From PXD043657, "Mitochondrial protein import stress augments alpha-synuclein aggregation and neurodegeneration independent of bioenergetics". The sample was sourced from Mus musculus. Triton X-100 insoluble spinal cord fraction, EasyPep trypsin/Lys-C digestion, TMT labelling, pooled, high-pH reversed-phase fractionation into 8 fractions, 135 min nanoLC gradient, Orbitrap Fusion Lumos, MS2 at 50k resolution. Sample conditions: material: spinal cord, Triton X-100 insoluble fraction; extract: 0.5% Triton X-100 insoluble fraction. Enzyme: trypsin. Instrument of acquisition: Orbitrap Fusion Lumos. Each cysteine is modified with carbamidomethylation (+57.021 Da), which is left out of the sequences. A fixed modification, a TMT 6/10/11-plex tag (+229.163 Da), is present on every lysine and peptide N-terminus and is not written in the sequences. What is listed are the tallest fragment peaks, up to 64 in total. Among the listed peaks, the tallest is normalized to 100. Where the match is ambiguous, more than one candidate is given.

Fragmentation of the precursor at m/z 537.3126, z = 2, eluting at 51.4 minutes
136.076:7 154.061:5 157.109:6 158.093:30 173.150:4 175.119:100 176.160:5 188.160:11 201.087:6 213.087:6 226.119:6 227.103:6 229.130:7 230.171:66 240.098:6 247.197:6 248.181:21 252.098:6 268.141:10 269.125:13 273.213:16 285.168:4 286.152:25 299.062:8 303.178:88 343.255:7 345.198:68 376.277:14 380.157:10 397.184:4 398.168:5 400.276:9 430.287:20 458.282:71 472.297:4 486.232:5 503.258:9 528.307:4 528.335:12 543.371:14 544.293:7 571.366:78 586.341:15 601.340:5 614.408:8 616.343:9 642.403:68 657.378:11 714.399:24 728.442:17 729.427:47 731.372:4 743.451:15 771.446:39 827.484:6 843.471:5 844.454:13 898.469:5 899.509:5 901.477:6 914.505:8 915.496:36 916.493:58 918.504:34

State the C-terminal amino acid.
Arginine, i.e. R.

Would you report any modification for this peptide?
Negative.

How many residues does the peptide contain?
Residue count: 7.

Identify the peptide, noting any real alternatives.
DLLAEQR
Conf.: firm, 99%

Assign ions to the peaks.
y1 at 175.119, y2 at 303.178, y4 at 503.258, y5 at 616.343, y6 at 729.427, b1 at 345.198, b2 at 458.282, b3 at 571.366, b4 at 642.403, b5 at 771.446, b6 at 899.509, y1-H2O at 157.109, y1-NH3 at 158.093, y2-H2O at 285.168, y2-NH3 at 286.152, y4-NH3 at 486.232, a2 at 430.287, a3 at 543.371, a4 at 614.408, a5 at 743.451, parent-H2O++ at 528.307, internal AE at 201.087, intact tag at 230.171

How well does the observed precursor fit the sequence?
The calculated value is m/z 537.3113, and the resulting error is +2.5 ppm.